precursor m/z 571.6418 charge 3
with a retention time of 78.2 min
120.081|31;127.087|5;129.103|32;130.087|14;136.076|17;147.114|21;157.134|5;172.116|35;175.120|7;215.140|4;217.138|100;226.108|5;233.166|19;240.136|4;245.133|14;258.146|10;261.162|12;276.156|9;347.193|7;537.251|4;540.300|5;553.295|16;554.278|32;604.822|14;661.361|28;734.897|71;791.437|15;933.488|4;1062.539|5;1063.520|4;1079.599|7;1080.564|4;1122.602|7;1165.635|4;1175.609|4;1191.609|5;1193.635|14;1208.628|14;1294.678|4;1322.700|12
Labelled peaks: 147.114 -> y1 +K, 276.156 -> y2 +E, 347.193 -> y3 +A, 1079.599 -> y9, 540.300 -> y9(2+), 1208.628 -> y10 +E, 604.822 -> y10(2+), 661.361 -> y11(2+) +L, 734.897 -> y12(2+) +F, 791.437 -> y13(2+) +I, 245.133 -> b2 +MI, 129.103 -> y1-H2O, 130.087 -> y1-NH3, 258.146 -> y2-H2O, 1191.609 -> y10-NH3, 217.138 -> a2, 233.166 -> int IF-CO, 261.162 -> int IF, 120.081 -> imm(F), 136.076 -> imm(Y)
Leading candidate: MIFLENYRVSLAEK
Posterior probability: 0.99
Modifications: none; Elemental formula: C78H125N19O22S; Error: +4.0 ppm; Bonds covered: 8 of 13; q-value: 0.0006; Protein: Alpha-1,4 glucan phosphorylase (PYGM, A0A6J0UG01); Position in protein: 643-656; Protein's organism: Pogona vitticeps; Precursor neutral mass: 1711.904 Da; Residues whose order the peaks leave open: N6-L11

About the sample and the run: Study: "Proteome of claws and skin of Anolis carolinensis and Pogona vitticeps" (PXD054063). The study's record names Anolis carolinensis and Pogona vitticeps. Sample details: material: back skin. Enzyme used for proteolysis: trypsin. Fragmentation by HCD; spectra measured on Orbitrap Exploris 480.